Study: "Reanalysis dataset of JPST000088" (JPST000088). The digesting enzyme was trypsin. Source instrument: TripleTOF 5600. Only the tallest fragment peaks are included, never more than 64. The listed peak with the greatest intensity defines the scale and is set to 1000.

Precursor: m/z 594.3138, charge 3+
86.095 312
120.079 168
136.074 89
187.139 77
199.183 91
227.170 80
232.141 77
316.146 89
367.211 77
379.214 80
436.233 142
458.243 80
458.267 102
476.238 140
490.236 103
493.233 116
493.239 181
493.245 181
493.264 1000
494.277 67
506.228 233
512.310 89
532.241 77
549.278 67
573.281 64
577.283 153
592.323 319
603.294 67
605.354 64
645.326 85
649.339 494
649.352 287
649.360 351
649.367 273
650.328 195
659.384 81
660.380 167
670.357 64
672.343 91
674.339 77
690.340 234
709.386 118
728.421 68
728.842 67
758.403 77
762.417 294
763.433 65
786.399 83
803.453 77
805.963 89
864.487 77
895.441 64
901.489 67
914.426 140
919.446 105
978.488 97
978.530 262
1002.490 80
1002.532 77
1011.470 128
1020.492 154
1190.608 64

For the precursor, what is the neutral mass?
It comes to 1779.920 Da, via (m/z − 1.00728) × 3.

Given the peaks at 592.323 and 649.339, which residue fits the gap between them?
Delta = 57.016; match: glycine (G) (residue mass 57.021).

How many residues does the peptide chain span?
A total of 17 residues.

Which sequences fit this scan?
LSDFNIIDTLGVGGFGR - 99%

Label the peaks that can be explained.
immonium L/I 86.095, immonium F 120.079, y2 232.141, b3 316.146, y3 379.214, y4 436.233, y5 493.245, y6 592.323, y7 649.339, b6-H2O 672.343, b6 690.340, y8 762.417, b7-NH3 786.399, y10 978.488, b9-NH3 1002.490